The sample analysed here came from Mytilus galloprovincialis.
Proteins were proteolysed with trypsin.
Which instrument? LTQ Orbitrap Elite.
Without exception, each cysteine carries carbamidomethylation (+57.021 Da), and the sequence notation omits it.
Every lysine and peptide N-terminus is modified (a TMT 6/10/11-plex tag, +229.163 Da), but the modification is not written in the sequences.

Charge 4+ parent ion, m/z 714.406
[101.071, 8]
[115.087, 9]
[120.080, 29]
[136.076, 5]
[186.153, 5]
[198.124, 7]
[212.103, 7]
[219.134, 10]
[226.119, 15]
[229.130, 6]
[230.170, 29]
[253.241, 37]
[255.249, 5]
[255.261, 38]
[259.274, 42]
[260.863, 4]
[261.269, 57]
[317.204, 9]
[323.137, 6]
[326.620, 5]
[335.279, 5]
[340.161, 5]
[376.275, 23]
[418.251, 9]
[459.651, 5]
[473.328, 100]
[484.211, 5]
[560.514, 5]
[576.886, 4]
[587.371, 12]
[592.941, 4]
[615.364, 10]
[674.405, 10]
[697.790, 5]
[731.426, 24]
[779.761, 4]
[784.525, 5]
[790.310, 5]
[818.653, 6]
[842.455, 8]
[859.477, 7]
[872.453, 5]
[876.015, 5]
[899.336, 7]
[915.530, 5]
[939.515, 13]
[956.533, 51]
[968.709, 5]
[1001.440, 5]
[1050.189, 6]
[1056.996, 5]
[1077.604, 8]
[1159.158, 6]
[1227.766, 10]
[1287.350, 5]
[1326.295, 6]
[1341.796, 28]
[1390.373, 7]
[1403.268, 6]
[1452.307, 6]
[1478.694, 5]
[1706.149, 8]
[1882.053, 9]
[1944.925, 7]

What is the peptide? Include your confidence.
STPIKIENPNQFAPQGSNPK (prob. 0.99)

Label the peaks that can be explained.
376.275 -> y1 +K, 473.328 -> y2 +P, 587.371 -> y3 +N, 674.405 -> y4 +S, 731.426 -> y5 +G, 859.477 -> y6 +Q, 956.533 -> y7 +P, 317.204 -> b1 +S, 418.251 -> b2 +T, 1227.766 -> b7, 1341.796 -> b8 +N, 842.455 -> y6-17, 939.515 -> y7-17, 1882.053 -> b13-17, 198.124 -> PQ-28 internal, 212.103 -> NP internal, 226.119 -> PQ internal, 340.161 -> PNQ internal, 484.211 -> PQGSN internal, 101.071 -> immonium Q, 120.080 -> immonium F, 230.170 -> cleaved tag

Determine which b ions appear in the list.
b1, b2, b7 and b8.

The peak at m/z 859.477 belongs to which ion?
Identity of m/z 859.477: y6 - the last 6 residues (QGSNPK), charge 1+.

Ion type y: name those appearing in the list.
y1, y2, y3, y4, y5, y6 and y7.

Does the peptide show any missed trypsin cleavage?
Number missed: 1, directly after K5.